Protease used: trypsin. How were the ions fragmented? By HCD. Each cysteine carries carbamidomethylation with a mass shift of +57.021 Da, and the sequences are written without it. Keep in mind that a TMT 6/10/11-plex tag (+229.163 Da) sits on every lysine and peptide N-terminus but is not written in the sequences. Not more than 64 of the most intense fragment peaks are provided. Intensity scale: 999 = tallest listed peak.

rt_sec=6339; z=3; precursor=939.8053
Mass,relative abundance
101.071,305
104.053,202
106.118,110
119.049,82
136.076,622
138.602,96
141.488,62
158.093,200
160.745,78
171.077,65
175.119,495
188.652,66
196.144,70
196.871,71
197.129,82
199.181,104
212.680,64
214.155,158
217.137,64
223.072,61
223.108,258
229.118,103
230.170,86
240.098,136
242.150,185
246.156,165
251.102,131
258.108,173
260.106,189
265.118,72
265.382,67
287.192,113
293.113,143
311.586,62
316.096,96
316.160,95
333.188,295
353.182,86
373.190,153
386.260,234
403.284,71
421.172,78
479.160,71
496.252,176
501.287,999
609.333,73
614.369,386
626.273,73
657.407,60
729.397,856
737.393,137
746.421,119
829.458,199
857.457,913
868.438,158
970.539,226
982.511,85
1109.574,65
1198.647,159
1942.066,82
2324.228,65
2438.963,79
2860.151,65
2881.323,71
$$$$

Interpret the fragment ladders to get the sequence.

With a charge of 3+, the precursor at m/z 939.8053 amounts to 2816.394 Da as a neutral molecule.

The y ions, taken from the C-terminus, build up from water plus a proton (19.018):
y1 175.119: +156.101 = R
y2 246.156: +71.037 = A
y3 333.188: +87.032 = S
y4 496.252: +163.064 = Y
y5 609.333: +113.081 = L/I
y6 737.393: +128.060 = Q
y7 868.438: +131.045 = M
y9 1109.574: +241.136 = possibly L/I + Q (order not shown)
The last y ion falls 1707.83 short of MH+, which corresponds to a gap of unknown composition

b ladder, read from the N-terminal end, beginning with a proton (1.007):
b1 287.192: +286.185 = G with the terminal +229.16
b2 386.260: +99.068 = V
b3 501.287: +115.027 = D
b4 614.369: +113.082 = L/I
b5 729.397: +115.028 = D
b6 857.457: +128.060 = Q
b7 970.539: +113.082 = L/I
b9 1198.647: +228.108 = possibly D + L/I, or E + V, or M + P (order not shown)

From b 1198.647, y 1109.574 and the neutral mass: 510.19 = a gap of unknown composition

The steps fix GVDLDQL[228.108][510.19][241.136]MQLYSAR, where a mass stands for residues that they leave open. L = Leu or Ile.

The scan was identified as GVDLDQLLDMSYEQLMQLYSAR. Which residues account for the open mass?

228.108 = LD (calculated 228.111)
510.19 = MSYE (calculated 510.178)
241.136 = QL (calculated 241.143)
Its calculated mass is 2816.393 Da, and the precursor gives 2816.394.

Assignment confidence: 99%
Peak labels: immonium Q 101.071 | immonium M 104.053 | immonium Y 136.076 | y1-NH3 158.093 | y1 175.119 | int. QL-CO 214.155 | int. SY-CO 223.108 | int. DL 229.118 | cleaved tag 230.170 | int. EQ-H2O 240.098 | int. QL 242.150 | y2 246.156 | int. SY 251.102 | int. EQ 258.108 | int. MQ 260.106 | int. YE-CO 265.118 | b1 287.192 | int. YE 293.113 | y3-NH3 316.160 | y3 333.188 | int. QLM 373.190 | b2 386.260 | int. YEQ 421.172 | y4 496.252 | b3 501.287 | y5 609.333 | b4 614.369 | b5 729.397 | y6 737.393 | a6 829.458 | b6 857.457 | y7 868.438 | b7 970.539 | y9 1109.574 | b9 1198.647